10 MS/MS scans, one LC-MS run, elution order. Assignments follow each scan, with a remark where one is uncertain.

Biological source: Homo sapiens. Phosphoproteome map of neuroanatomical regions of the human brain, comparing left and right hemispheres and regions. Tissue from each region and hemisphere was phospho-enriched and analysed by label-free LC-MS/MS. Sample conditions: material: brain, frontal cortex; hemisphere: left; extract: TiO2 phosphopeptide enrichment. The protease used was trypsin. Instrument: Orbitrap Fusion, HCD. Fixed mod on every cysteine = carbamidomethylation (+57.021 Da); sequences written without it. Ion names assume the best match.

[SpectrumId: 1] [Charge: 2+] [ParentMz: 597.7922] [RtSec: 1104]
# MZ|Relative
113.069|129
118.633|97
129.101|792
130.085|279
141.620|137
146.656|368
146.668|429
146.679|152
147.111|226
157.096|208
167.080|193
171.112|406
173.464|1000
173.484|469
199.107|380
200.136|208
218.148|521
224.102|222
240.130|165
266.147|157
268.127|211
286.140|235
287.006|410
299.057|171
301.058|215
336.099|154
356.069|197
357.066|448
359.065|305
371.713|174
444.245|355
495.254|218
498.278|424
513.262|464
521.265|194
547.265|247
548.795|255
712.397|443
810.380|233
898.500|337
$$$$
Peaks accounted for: 147.111 is y(1); 218.148 is y(2); 444.245 is y(4); 810.380 is y(7); 547.265 is y(10)^2; 199.107 is b(2); 286.140 is b(3); 129.101 is y(1)-H2O; 130.085 is y(1)-NH3; 513.262 is y(5)-H3PO4; 712.397 is y(7)-H3PO4; 898.500 is y(9)-H3PO4; 498.278 is y(10)-H3PO4^2; 268.127 is b(3)-H2O; 171.112 is a(2); 548.795 is parent-H3PO4^2
Peptide call: TPSVAKS[Phospho]PEAK (99%)
Error: +0.4 ppm
Backbone bonds with an ion: 7 of 10
Order taken from the database: A5-S7, P8-E9

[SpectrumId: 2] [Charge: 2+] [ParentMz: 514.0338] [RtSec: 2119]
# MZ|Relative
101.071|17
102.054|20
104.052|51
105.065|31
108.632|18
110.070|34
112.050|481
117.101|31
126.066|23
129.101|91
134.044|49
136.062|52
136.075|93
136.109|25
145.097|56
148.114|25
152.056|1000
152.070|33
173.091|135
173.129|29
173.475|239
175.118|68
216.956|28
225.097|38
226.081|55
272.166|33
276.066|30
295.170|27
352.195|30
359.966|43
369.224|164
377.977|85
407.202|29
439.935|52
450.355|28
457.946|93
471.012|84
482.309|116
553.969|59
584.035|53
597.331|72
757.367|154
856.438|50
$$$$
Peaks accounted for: none
Peptide call: no reliable match
A peptide near this m/z would explain some peaks: TAVCDIPPR [z=2] - 173.091 is b(2); 175.118 is y(1); 369.224 is y(3); 482.309 is y(4); 597.331 is y(5); 757.367 is y(6); 856.438 is y(7)

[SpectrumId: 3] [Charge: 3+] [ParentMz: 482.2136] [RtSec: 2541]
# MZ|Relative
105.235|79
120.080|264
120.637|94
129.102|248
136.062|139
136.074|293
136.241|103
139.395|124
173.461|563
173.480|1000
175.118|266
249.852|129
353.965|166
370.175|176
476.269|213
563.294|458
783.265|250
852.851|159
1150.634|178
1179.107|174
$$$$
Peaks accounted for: 175.118 is y(1); 476.269 is y(4); 563.294 is y(5); 783.265 is b(7)
Peptide call: S[Phospho]RSGEGEVSGLMR (45%); alternatively SRS[Phospho]GEGEVSGLMR (45%)

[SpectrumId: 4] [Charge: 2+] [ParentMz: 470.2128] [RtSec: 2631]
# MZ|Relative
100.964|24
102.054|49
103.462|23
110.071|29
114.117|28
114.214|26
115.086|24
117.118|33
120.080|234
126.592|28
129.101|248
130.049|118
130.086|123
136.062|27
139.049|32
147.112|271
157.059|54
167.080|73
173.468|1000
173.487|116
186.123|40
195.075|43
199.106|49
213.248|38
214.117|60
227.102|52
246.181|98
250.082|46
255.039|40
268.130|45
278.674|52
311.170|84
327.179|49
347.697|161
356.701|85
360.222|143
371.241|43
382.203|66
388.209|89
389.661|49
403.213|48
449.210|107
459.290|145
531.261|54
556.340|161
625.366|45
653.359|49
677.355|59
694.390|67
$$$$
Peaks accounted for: 147.112 is y(1); 246.181 is y(2); 360.222 is y(3); 459.290 is y(4); 556.340 is y(5); 278.674 is y(5)^2; 130.049 is b(1); 129.101 is y(1)-H2O; 130.086 is y(1)-NH3; 625.366 is y(6)-H3PO4; 356.701 is y(7)-H3PO4^2; 102.054 is a(1); 311.170 is int. PVN
Peptide call: [Acetyl]-SSS[Phospho]PVNVK (85%); alternatively none of these (15%)
Error: +0.0 ppm
Backbone bonds with an ion: 6 of 7
Order taken from the database: S2-S3

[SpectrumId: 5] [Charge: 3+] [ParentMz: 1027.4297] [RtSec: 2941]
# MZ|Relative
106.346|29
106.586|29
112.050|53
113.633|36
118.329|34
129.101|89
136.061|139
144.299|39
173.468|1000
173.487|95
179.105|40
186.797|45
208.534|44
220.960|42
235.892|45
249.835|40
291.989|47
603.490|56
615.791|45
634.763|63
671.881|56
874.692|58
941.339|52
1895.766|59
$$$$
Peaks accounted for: none
Peptide call: no reliable match

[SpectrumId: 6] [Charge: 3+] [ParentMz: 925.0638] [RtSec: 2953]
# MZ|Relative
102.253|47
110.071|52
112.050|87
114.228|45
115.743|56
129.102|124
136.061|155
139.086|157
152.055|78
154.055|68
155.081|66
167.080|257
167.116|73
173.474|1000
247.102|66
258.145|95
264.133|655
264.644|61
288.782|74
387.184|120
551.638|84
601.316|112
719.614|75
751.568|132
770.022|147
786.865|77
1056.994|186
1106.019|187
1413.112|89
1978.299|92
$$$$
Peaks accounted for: none
Peptide call: no reliable match

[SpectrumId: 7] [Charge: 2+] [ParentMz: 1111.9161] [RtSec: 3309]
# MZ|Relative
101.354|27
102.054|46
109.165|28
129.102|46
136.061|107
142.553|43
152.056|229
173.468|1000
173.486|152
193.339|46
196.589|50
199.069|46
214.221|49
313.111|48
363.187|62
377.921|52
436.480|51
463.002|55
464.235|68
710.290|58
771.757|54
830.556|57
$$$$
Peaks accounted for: 363.187 is y(3); 464.235 is y(4); 710.290 is y(6); 129.102 is y(1)-H2O; 199.069 is b(2)-H3PO4; 102.054 is a(1)
Peptide call: ES[Phospho]ESDQEQEEEIDMTSEK (35%); alternatively ESES[Phospho]DQEQEEEIDMTSEK (20%); alternatively none of these (45%)

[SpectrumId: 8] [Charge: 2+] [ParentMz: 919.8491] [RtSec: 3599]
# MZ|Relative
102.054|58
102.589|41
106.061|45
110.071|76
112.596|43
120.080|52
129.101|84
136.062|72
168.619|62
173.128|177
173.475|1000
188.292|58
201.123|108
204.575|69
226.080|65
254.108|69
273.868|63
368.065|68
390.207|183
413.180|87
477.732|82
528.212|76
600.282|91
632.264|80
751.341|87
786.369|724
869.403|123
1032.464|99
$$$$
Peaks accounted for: 390.207 is y(3); 786.369 is y(7); 201.123 is b(2); 869.403 is y(8)-H3PO4; 1032.464 is y(9)-H3PO4; 173.128 is a(2); 102.054 is imm(E)
Peptide call: SLEDS[Phospho]PYT[Phospho]PPSDSQR (55%); alternatively none of these (45%)

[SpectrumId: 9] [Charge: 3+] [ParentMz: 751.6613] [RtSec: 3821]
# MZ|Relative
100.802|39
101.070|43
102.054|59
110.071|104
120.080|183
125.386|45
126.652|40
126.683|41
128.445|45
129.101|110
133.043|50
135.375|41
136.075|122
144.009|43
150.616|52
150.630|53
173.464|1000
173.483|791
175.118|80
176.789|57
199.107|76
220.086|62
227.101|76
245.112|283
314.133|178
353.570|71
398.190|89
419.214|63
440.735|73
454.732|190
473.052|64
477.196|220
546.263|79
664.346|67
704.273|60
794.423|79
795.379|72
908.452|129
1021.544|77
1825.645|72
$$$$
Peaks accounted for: 245.112 is y(2); 795.379 is b(7); 398.190 is b(7)^2; 908.452 is b(8); 454.732 is b(8)^2; 1021.544 is b(9); 227.101 is y(2)-H2O; 314.133 is y(3)-H3PO4; 477.196 is y(4)-H3PO4; 101.070 is imm(Q); 102.054 is imm(E); 110.071 is imm(H); 136.075 is imm(Y)
Peptide call: HKQNSEALIANDELDYS[Phospho]PE (90%)
Error: -0.6 ppm
Backbone bonds with an ion: 4 of 18
Order taken from the database: H1-A7, A10-S17, P18-E19

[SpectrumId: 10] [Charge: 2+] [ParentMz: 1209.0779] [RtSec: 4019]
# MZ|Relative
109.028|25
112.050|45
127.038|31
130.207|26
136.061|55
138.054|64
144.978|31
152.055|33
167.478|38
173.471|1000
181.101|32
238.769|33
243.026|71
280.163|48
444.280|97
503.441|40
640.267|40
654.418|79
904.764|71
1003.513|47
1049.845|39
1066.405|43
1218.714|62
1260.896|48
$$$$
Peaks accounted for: 444.280 is y(4); 654.418 is y(6); 1218.714 is y(12); 1066.405 is b(10)-H2O
Peptide call: KGSSEES[Phospho]LGEDPGLAPEPLPTVK (20%); alternatively KGSS[Phospho]EESLGEDPGLAPEPLPTVK (20%); alternatively KGS[Phospho]SEESLGEDPGLAPEPLPTVK (20%); alternatively none of these (40%)